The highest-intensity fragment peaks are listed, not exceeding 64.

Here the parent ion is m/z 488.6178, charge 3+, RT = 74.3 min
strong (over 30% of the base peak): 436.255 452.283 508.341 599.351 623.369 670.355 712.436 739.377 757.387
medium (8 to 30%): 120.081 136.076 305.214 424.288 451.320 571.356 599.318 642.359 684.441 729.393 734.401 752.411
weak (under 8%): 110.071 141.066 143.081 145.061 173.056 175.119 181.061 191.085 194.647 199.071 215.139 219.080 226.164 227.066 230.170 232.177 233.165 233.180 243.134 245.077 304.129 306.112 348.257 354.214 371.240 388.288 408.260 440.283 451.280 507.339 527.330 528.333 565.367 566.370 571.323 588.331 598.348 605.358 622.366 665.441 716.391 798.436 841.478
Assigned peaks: [(451.32, "y1 +K[+304.2071]"), (226.16, "y1 2+"), (508.34, "y2 +G"), (623.37, "y3 +N[+0.9840]"), (752.41, "y4 +E"), (452.28, "b1 +[+304.2071]-F"), (599.35, "b2 +F"), (712.44, "b3 +L"), (841.48, "b4 +E"), (605.36, "y3-H2O"), (734.40, "y4-H2O"), (424.29, "a1"), (571.36, "a2"), (684.44, "a3"), (145.06, "internal-N[+0.9840]G-CO"), (173.06, "internal-N[+0.9840]G"), (215.14, "internal-LE-CO"), (227.07, "internal-EN[+0.9840]-H2O"), (243.13, "internal-LE"), (245.08, "internal-EN[+0.9840]"), (120.08, "immonium F"), (305.21, "tag ion")]
Interpretation: [+304.2071]-FFLEN[+0.9840]GK[+304.2071]
Estimated confidence: 99%
Modifications: a TMTpro tag on the N-terminus, deamidation on N5 and a TMTpro tag on K7 | Molecular formula: C57[13C]14H108N10[15N]4O18 | Precursor error: -0.1 ppm | Share of listed intensity explained: 59% | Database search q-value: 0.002 | Organism: Rattus norvegicus | Measured neutral mass: 1462.832 Da

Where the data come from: The biological material was derived from Rattus norvegicus. Sample conditions: material: hippocampus; time: aged (70 weeks old at start); tmt mix: ethanol gavage and water gavage rats; fraction: 10. Digestion: trypsin. Instrument used: Q Exactive HF.